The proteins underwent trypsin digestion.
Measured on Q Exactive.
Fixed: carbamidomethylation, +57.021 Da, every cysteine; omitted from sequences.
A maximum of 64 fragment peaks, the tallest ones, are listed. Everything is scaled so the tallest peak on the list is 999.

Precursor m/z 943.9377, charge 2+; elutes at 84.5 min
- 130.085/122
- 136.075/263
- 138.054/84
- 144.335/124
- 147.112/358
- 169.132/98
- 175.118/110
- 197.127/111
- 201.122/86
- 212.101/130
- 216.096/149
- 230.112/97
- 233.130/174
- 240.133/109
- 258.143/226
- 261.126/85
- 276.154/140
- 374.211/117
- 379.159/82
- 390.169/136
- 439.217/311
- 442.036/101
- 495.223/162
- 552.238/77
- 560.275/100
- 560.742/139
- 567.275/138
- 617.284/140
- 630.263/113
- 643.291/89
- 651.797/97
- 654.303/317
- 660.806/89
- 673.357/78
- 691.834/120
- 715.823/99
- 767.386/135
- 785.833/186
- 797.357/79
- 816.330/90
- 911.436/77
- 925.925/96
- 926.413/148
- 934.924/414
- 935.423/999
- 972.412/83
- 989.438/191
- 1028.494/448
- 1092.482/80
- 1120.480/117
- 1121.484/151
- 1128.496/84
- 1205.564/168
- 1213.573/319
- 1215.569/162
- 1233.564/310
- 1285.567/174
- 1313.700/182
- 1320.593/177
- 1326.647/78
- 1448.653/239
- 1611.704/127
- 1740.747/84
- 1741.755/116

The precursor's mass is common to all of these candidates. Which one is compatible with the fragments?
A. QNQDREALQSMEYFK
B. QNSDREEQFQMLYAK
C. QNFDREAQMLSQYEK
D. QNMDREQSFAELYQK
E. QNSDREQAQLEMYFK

C, sequence QNFDREAQMLSQYEK. Number of matched b and y ions: 4 for A, 2 for B, 18 for C, 2 for D and 4 for E.

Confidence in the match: confident, 99%
Marked peaks:
* 130.09 = y1-NH3
* 136.08 = imm. Y
* 147.11 = y1
* 201.12 = int LS
* 216.10 = int SQ
* 258.14 = y2-H2O
* 276.15 = y2
* 379.16 = int SQY
* 439.22 = y3
* 495.22 = b8^2+
* 560.74 = b9^2+
* 567.28 = y4
* 617.28 = b10^2+
* 643.29 = b5-H2O
* 651.80 = b11-H2O^2+
* 654.30 = y5
* 660.81 = b11^2+
* 691.83 = y11^2+
* 715.82 = b12-H2O^2+
* 767.39 = y6
* 797.36 = b13-H2O^2+
* 934.92 = p-H2O^2+
* 935.42 = p-NH3^2+
* 972.41 = b8-NH3
* 989.44 = b8
* 1092.48 = a9
* 1120.48 = b9
* 1121.48 = b9 13C
* 1205.56 = a10
* 1233.56 = b10
* 1320.59 = b11
* 1448.65 = b12
* 1611.70 = b13
* 1740.75 = b14
* 1741.76 = b14 13C